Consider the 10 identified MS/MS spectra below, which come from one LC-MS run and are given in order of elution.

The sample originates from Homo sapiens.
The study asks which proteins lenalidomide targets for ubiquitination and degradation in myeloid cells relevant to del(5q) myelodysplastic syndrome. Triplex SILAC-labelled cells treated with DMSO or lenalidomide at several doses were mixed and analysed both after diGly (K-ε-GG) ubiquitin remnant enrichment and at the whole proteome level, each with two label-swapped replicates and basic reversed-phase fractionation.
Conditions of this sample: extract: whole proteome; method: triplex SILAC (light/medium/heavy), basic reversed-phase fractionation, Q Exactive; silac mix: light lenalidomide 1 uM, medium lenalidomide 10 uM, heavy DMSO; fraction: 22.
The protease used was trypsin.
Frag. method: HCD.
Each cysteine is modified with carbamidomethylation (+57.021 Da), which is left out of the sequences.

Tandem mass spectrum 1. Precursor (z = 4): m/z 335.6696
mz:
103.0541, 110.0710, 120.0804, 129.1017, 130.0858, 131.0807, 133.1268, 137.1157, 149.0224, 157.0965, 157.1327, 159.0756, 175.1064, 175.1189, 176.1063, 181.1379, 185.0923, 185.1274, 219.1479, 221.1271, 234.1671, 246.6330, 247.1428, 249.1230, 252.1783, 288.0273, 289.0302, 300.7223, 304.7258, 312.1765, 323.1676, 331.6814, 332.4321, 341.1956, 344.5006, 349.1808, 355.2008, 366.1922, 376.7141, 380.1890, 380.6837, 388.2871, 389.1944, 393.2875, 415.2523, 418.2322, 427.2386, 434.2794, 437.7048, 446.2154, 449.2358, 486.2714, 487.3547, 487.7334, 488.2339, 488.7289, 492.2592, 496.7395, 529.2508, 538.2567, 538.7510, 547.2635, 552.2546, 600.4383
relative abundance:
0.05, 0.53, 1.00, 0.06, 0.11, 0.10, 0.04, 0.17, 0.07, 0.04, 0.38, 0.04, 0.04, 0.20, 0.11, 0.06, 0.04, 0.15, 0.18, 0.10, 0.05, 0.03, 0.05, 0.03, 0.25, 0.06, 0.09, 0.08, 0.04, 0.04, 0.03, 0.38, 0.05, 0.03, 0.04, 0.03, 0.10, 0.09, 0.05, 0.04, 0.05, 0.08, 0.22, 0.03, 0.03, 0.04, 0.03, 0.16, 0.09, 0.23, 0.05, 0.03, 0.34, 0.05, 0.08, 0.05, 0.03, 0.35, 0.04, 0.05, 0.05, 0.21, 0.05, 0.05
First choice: VFTTNN(deam)GRHHR (high, 99%)
What each peak is:
* 110.0710 = imm H
* 120.0804 = imm F
* 175.1189 = y_1
* 219.1479 = a_2
* 221.1271 = int FT-CO
* 247.1428 = b_2
* 249.1230 = int FT
* 312.1765 = y_2
* 323.1676 = y_5-NH3^2
* 331.6814 = y_5^2
* 380.6837 = y_6-NH3^2
* 389.1944 = y_6^2
* 437.7048 = b_8-NH3^2
* 446.2154 = b_8^2
* 449.2358 = b_4
* 487.7334 = y_8-H2O^2
* 496.7395 = y_8^2
* 538.2567 = y_9-H2O^2
* 538.7510 = y_9-NH3^2
* 547.2635 = y_9^2

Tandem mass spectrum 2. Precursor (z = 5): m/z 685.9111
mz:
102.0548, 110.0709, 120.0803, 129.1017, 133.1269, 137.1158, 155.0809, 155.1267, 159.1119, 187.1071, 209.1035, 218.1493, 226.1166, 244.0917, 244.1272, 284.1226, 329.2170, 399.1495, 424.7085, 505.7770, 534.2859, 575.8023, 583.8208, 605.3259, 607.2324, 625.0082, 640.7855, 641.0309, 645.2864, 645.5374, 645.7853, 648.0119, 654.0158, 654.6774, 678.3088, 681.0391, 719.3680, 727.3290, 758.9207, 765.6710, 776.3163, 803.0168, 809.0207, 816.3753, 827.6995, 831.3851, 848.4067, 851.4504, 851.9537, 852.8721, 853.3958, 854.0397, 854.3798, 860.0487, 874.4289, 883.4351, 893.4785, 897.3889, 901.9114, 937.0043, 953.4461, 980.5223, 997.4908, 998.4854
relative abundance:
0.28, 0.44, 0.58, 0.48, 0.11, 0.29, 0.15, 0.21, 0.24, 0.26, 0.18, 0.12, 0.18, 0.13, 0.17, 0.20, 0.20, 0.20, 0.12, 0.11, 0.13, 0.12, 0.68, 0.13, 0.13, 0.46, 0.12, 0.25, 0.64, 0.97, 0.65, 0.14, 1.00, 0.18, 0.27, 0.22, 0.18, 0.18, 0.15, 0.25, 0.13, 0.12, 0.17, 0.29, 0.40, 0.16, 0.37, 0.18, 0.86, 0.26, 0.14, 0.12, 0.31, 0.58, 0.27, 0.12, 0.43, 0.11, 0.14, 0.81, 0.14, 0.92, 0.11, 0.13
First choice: LKSEFNEPGEDFTEVHQNWNAHSSASEHAK (fairly high, 90%)
What each peak is:
* 102.0548 = imm E
* 110.0709 = imm H
* 120.0803 = imm F
* 129.1017 = y_1-H2O
* 218.1493 = y_2
* 284.1226 = int EPG
* 329.2170 = b_3
* 399.1495 = int PGED
* 424.7085 = b_7^2
* 605.3259 = b_5
* 678.3088 = y_18^3
* 719.3680 = b_6
* 727.3290 = y_19^3
* 765.6710 = y_20^3
* 816.3753 = y_8
* 827.6995 = y_22^3
* 831.3851 = b_7-NH3
* 848.4067 = b_7
* 852.8721 = b_15-H2O^2
* 860.0487 = y_23^3
* 901.9114 = y_16^2
* 953.4461 = y_9

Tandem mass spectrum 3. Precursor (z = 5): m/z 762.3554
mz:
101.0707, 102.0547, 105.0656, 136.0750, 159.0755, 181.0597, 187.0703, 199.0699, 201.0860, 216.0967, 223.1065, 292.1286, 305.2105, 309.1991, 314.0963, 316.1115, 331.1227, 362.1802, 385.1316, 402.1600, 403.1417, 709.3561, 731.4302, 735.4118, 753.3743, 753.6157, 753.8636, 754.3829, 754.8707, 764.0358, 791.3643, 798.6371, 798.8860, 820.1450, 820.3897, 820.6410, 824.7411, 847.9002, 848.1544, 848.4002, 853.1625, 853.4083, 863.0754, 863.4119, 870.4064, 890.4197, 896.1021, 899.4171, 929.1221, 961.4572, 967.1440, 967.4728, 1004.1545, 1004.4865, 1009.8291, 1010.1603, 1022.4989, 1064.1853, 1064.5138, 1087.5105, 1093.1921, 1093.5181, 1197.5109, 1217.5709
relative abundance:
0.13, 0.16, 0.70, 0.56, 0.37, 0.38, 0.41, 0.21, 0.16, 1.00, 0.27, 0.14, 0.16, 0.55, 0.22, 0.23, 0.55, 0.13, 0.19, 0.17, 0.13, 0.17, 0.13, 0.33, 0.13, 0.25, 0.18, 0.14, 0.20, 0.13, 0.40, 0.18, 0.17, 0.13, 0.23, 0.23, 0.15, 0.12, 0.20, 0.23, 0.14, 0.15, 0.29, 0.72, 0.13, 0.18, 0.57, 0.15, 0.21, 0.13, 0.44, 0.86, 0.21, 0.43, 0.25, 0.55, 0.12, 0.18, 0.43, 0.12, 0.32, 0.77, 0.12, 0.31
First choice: SQDAESYQNVVDLAEDRKPHNTIQDNMENYRK (fairly high, 90%)
What each peak is:
* 101.0707 = imm Q
* 102.0547 = imm E
* 136.0750 = imm Y
* 199.0699 = b_2-NH3
* 216.0967 = b_2
* 314.0963 = b_3-NH3
* 316.1115 = int DAE
* 331.1227 = b_3
* 385.1316 = b_4-NH3
* 402.1600 = b_4
* 403.1417 = int DAES
* 709.3561 = y_5
* 824.7411 = y_20^3
* 863.0754 = y_21^3
* 863.4119 = y_21^3+i
* 896.1021 = y_22^3
* 929.1221 = y_23^3
* 967.1440 = y_24^3
* 967.4728 = y_24^3+i
* 1009.8291 = y_25^3
* 1010.1603 = y_25^3+i
* 1022.4989 = y_16^2
* 1064.1853 = y_26^3
* 1064.5138 = b_19-H2O^2
* 1093.1921 = y_27^3
* 1093.5181 = y_27^3+i
* 1197.5109 = y_9

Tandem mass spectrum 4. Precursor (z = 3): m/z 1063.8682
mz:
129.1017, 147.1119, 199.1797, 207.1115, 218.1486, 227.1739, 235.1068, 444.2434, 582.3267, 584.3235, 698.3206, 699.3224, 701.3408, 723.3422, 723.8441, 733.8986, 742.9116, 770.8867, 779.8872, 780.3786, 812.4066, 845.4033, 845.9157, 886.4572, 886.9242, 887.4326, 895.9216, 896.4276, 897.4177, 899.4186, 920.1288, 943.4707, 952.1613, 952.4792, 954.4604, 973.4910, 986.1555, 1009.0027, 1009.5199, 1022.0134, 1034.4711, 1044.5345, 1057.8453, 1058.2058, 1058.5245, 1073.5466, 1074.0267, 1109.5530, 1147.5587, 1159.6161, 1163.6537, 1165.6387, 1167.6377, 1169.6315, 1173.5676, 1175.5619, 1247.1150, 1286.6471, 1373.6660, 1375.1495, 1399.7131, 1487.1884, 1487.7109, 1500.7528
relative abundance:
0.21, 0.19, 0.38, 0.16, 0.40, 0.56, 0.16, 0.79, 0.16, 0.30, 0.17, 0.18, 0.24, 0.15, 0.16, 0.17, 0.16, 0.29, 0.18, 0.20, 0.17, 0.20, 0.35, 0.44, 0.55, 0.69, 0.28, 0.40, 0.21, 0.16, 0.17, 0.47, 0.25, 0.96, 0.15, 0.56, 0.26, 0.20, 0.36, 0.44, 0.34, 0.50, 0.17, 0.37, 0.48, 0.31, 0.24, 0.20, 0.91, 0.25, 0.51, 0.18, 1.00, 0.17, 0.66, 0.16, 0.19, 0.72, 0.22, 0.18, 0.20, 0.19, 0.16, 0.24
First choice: SFTPHQQAHIPNSIMTILEASGKQEPEAK (high, 99%)
What each peak is:
* 129.1017 = y_1-H2O
* 147.1119 = y_1
* 199.1797 = int IL-CO
* 207.1115 = a_2
* 218.1486 = y_2
* 227.1739 = int IL
* 235.1068 = b_2
* 444.2434 = y_4
* 698.3206 = b_6
* 701.3408 = y_6
* 723.3422 = b_13^2
* 723.8441 = b_13^2+i
* 770.8867 = b_14-H2O^2
* 779.8872 = b_14^2
* 812.4066 = y_7-NH3
* 845.4033 = b_15^2
* 886.4572 = y_8
* 886.9242 = b_16-H2O^2
* 887.4326 = b_16-H2O^2+i
* 895.9216 = b_16^2
* 896.4276 = b_16^2+i
* 897.4177 = b_8
* 943.4707 = b_17-H2O^2
* 952.4792 = b_17^2
* 973.4910 = y_9
* 1009.0027 = b_18^2
* 1022.0134 = y_19^2
* 1034.4711 = b_9
* 1044.5345 = y_10
* 1057.8453 = p-H2O^3
* 1058.2058 = p-NH3^3
* 1073.5466 = b_19^2
* 1147.5587 = b_10
* 1173.5676 = y_11
* 1286.6471 = y_12
* 1373.6660 = b_25^2
* 1399.7131 = y_13

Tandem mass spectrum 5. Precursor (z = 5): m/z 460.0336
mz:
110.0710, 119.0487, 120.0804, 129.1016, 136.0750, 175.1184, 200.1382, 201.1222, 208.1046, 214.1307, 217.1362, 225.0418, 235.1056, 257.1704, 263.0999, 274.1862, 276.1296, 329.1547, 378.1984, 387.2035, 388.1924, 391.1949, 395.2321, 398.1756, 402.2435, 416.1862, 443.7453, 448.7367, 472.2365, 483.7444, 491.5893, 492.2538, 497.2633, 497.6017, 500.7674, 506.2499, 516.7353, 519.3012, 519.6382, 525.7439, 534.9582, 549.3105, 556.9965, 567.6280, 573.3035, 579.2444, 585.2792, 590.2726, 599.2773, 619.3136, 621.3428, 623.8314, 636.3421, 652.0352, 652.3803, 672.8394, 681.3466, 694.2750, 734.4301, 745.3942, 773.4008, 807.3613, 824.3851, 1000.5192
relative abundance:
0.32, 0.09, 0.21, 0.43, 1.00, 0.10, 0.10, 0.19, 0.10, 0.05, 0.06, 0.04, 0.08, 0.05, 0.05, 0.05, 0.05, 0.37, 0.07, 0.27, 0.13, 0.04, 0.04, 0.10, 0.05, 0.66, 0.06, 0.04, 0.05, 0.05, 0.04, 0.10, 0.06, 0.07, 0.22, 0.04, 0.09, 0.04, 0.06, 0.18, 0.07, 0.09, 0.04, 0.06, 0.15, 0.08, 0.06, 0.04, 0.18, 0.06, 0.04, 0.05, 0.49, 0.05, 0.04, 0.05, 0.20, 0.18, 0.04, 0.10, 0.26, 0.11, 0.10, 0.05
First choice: RGDSYDLKDFVNLHSFQVR (high, 99%)
What each peak is:
* 110.0710 = imm H
* 120.0804 = imm F
* 136.0750 = imm Y
* 175.1184 = y_1
* 214.1307 = b_2
* 235.1056 = int SF
* 263.0999 = int DF
* 274.1862 = y_2
* 329.1547 = b_3
* 378.1984 = y_6-H2O^2
* 387.2035 = y_6^2
* 388.1924 = a_4
* 391.1949 = int KDF
* 398.1756 = b_4-H2O
* 402.2435 = y_3
* 416.1862 = b_4
* 443.7453 = y_7^2
* 472.2365 = int DLKD
* 492.2538 = y_8-NH3^2
* 497.2633 = y_12^3
* 497.6017 = y_12^3+i
* 500.7674 = y_8^2
* 516.7353 = b_9-H2O^2
* 525.7439 = b_9^2
* 534.9582 = y_13^3
* 549.3105 = y_4
* 573.3035 = y_14^3
* 579.2444 = b_5
* 590.2726 = b_10-H2O^2
* 599.2773 = b_10^2
* 619.3136 = y_5-NH3
* 623.8314 = y_10^2
* 636.3421 = y_5
* 672.8394 = y_11-NH3^2
* 681.3466 = y_11^2
* 694.2750 = b_6
* 745.3942 = y_12^2
* 773.4008 = y_6
* 807.3613 = b_7
* 1000.5192 = y_8

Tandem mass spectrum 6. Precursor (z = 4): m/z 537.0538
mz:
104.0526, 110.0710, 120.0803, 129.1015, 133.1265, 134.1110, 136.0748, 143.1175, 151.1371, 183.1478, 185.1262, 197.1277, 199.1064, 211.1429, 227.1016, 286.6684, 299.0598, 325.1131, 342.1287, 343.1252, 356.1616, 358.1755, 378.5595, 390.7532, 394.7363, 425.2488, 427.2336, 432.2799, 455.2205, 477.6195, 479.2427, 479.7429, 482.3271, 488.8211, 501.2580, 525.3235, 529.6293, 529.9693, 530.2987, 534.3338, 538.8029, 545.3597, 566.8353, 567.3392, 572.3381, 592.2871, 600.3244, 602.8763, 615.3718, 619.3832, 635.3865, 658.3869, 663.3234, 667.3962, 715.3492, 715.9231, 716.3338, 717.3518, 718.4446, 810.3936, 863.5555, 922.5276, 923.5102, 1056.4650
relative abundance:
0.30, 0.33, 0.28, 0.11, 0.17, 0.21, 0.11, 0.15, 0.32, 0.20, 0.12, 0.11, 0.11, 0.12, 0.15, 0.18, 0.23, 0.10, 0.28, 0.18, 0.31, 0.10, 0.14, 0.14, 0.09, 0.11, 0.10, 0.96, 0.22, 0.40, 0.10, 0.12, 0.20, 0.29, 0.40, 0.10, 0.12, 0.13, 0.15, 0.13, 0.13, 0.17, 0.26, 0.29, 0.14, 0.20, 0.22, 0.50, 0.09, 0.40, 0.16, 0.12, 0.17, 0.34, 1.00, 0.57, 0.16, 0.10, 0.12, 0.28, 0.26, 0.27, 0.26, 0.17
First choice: MRVNVDPEDLIPKLPRPR (high, 99%)
What each peak is:
* 104.0526 = imm M
* 183.1478 = int IP-CO
* 199.1064 = int PE-CO
* 211.1429 = int IP
* 227.1016 = int PE
* 342.1287 = int DPE
* 358.1755 = b_6^2
* 432.2799 = y_7^2
* 477.6195 = y_12^3
* 488.8211 = y_8^2
* 501.2580 = b_4
* 525.3235 = y_4
* 545.3597 = y_9^2
* 600.3244 = b_5
* 602.8763 = y_10^2
* 658.3869 = y_11-H2O^2
* 667.3962 = y_11^2
* 715.3492 = b_6
* 715.9231 = y_12^2
* 863.5555 = y_7
* 1056.4650 = b_9

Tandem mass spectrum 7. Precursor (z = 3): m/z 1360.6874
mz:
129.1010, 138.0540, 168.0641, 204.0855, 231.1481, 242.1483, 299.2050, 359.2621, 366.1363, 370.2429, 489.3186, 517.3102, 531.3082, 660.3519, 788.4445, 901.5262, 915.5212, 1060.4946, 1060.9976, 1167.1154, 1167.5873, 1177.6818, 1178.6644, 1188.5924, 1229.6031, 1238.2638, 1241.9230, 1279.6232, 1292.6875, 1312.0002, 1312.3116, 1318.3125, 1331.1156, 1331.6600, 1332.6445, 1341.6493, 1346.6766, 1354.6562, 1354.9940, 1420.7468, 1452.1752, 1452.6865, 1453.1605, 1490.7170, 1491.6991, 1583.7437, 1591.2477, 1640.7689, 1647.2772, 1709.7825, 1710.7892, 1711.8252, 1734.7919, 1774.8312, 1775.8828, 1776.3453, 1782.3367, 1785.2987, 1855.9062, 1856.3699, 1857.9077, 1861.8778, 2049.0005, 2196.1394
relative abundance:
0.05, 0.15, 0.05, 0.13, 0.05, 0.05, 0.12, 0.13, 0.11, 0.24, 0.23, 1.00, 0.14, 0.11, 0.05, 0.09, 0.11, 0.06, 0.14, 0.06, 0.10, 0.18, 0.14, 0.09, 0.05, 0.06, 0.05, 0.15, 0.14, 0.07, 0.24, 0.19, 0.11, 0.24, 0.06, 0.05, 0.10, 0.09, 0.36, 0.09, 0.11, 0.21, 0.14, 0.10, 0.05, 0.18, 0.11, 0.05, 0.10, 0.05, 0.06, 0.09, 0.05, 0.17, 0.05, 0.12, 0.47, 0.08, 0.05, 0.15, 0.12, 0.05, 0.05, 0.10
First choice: KGIAFPTSISVNNCVCHFSPLKSDQDYILKEGDLVK (fairly high, 90%)
What each peak is:
* 129.1010 = y_1-H2O
* 242.1483 = int GIA
* 299.2050 = b_3
* 359.2621 = y_3
* 370.2429 = b_4
* 517.3102 = b_5
* 531.3082 = y_5
* 660.3519 = y_6
* 788.4445 = y_7
* 901.5262 = y_8
* 915.5212 = b_9
* 1060.4946 = b_19^2
* 1060.9976 = b_19^2+i
* 1177.6818 = y_10
* 1229.6031 = b_22^2
* 1292.6875 = y_11
* 1354.6562 = p-H2O^3
* 1354.9940 = p-NH3^3
* 1420.7468 = y_12
* 1452.1752 = b_26^2
* 1452.6865 = b_26^2+i
* 1782.3367 = y_31^2
* 1855.9062 = y_32^2

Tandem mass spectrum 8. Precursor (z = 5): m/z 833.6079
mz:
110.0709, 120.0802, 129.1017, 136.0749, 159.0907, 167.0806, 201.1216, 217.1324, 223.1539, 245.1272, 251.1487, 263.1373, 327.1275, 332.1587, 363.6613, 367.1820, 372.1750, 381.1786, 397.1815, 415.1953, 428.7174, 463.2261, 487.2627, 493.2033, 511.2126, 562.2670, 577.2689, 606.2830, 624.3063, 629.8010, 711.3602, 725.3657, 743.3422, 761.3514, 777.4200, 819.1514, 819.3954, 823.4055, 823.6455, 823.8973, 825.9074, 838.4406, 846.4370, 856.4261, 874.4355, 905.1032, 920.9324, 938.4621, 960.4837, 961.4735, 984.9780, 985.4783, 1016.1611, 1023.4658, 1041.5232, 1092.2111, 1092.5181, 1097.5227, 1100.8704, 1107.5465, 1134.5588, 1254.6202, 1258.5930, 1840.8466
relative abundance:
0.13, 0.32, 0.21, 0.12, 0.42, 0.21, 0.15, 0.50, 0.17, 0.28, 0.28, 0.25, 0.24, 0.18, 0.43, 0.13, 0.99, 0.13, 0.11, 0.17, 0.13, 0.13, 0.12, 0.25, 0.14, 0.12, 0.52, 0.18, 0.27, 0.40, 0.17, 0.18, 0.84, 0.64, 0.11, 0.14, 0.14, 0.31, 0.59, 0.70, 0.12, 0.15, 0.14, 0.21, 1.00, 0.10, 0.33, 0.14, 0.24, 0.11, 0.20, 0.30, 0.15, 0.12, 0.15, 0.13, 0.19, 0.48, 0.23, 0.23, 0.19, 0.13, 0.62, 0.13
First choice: HIPDNPSIPFSFTNETVWIKPEDQLPCYLTHTNPR (fairly high, 90%)
What each peak is:
* 110.0709 = imm H
* 120.0802 = imm F
* 136.0749 = imm Y
* 159.0907 = imm W
* 201.1216 = int SI
* 217.1324 = int PF-CO
* 223.1539 = a_2
* 245.1272 = int PF
* 251.1487 = b_2
* 327.1275 = int PDN
* 332.1587 = int PFS
* 372.1750 = b_7-H2O^2
* 381.1786 = b_7^2
* 428.7174 = b_8-H2O^2
* 463.2261 = b_4
* 487.2627 = y_4
* 511.2126 = int PDNPS
* 577.2689 = b_5
* 629.8010 = y_10^2
* 725.3657 = y_6
* 743.3422 = b_7-H2O
* 761.3514 = b_7
* 823.4055 = y_20^3
* 838.4406 = y_7
* 846.4370 = a_8
* 856.4261 = b_8-H2O
* 874.4355 = b_8
* 920.9324 = y_15^2
* 984.9780 = y_16^2
* 985.4783 = y_16^2+i
* 1016.1611 = y_25^3
* 1041.5232 = y_17^2
* 1097.5227 = y_27^3
* 1134.5588 = y_18^2
* 1258.5930 = y_10
* 1840.8466 = y_15

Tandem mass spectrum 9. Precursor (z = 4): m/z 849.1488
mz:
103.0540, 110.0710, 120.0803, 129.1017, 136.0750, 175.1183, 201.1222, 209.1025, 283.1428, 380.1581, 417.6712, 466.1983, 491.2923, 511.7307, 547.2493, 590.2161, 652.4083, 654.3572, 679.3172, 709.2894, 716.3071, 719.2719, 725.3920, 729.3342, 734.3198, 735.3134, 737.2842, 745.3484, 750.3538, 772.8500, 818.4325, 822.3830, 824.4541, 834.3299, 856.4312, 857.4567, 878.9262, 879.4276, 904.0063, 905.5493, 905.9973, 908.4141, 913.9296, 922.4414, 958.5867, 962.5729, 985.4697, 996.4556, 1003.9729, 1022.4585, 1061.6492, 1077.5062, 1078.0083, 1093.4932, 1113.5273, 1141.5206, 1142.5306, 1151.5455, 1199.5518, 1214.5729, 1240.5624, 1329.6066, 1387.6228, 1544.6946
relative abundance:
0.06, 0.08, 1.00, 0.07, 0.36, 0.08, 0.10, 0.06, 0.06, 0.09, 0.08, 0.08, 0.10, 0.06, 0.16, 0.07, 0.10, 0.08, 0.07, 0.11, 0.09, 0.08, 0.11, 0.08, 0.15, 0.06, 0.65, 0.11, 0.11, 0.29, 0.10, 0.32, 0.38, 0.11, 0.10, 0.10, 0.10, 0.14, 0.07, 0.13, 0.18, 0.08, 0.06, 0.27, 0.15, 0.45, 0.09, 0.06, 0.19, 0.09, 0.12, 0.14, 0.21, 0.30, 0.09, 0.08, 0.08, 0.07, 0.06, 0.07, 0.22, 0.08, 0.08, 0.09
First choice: KGMVAEEYNAFFYSLVSQDTQEMAYSTKR (high, 99%)
What each peak is:
* 120.0803 = imm F
* 136.0750 = imm Y
* 175.1183 = y_1
* 201.1222 = int SL
* 491.2923 = y_4
* 511.7307 = b_9^2
* 547.2493 = b_10^2
* 654.3572 = y_5
* 725.3920 = y_6
* 729.3342 = y_12^2
* 745.3484 = b_7
* 772.8500 = y_13^2
* 822.3830 = y_14^2
* 856.4312 = y_7
* 878.9262 = y_15^2
* 879.4276 = y_15^2+i
* 908.4141 = b_8
* 913.9296 = y_16-NH3^2
* 922.4414 = y_16^2
* 985.4697 = y_8
* 1003.9729 = y_17^2
* 1022.4585 = b_9
* 1077.5062 = y_18^2
* 1078.0083 = y_18^2+i
* 1093.4932 = b_10
* 1113.5273 = y_9
* 1142.5306 = y_19-NH3^2
* 1214.5729 = y_10
* 1240.5624 = b_11
* 1329.6066 = y_11
* 1387.6228 = b_12
* 1544.6946 = y_13

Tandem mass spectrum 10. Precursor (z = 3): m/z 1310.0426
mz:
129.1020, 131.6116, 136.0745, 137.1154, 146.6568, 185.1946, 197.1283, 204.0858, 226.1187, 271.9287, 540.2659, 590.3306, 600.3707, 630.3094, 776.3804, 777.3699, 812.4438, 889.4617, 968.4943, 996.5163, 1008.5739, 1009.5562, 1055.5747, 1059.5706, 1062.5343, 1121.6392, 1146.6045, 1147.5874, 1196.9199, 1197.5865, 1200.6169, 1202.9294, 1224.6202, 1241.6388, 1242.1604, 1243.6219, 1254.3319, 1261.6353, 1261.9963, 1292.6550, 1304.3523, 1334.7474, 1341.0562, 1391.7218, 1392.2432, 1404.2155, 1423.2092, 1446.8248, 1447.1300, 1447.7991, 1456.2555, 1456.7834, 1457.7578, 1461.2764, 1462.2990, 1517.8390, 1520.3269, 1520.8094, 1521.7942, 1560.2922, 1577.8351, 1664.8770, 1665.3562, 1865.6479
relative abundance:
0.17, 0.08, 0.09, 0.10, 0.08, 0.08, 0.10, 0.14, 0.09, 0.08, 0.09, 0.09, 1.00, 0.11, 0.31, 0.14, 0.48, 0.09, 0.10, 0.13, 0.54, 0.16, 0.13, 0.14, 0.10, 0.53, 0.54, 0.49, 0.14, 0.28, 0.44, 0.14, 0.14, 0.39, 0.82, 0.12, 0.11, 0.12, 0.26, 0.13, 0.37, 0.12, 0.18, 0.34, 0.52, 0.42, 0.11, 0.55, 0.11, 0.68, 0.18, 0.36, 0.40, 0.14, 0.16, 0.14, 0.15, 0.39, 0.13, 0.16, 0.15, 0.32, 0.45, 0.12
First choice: ISELDAFLKEPALNEANLSNLKAPLDIPVPDPVKEK (fairly high, 90%)
What each peak is:
* 129.1020 = y_1-H2O
* 197.1283 = int PV
* 540.2659 = b_5-H2O
* 600.3707 = y_5
* 776.3804 = b_7
* 812.4438 = y_7
* 889.4617 = b_8
* 1008.5739 = y_9
* 1121.6392 = y_10
* 1146.6045 = b_10
* 1241.6388 = b_23^2
* 1242.1604 = y_23-H2O^2
* 1304.3523 = p-NH3^3
* 1334.7474 = y_25-NH3^2
* 1404.2155 = b_26^2
* 1446.8248 = y_13
* 1447.7991 = y_27-NH3^2
* 1456.2555 = y_27^2
* 1517.8390 = y_14
* 1520.3269 = y_28^2
* 1664.8770 = b_31^2